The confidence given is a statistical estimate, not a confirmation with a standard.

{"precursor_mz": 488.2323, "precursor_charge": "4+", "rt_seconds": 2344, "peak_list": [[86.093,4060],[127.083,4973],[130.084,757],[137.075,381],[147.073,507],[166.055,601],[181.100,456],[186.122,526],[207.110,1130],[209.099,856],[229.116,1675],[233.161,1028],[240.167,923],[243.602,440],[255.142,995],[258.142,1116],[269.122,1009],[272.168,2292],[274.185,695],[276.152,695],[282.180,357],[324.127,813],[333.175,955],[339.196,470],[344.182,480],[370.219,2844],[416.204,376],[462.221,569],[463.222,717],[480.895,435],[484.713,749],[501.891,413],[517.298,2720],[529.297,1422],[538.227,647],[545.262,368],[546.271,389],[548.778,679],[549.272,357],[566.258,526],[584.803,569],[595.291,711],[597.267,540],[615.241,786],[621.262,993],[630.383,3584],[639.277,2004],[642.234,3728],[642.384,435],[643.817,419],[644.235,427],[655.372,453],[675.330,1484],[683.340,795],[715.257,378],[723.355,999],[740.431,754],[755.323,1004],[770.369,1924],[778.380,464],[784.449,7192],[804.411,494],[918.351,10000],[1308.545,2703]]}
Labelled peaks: 1308.545 y11 | 272.168 y2 | 529.297 b5 | 723.355 y6 | 255.142 y2-NH3 | 595.291 y5 | 597.267 y10^2+ | 642.384 b6
Best candidate: KASELIDMDSHQGEHPR
Confidence: highly likely
Runners-up: none in contention
Formula: C80H128N26O29S | Precursor mass error: -3.1 ppm | Explained intensity: 12% | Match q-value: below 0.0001 | Protein: glutamate formimidoyltransferase (CPM_0208, A0A1N5SIF3) | Residues: 67-83 | Taxon: Cuniculiplasma divulgatum | Measured neutral mass: 1948.900 Da

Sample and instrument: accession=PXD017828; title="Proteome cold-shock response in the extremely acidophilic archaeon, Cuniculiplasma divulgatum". The sample was prepared from Cuniculiplasma divulgatum. Sample conditions: strain: S5 (JCM 30642T); material: cells; medium: modified DSMZ medium 88. The protease here was trypsin.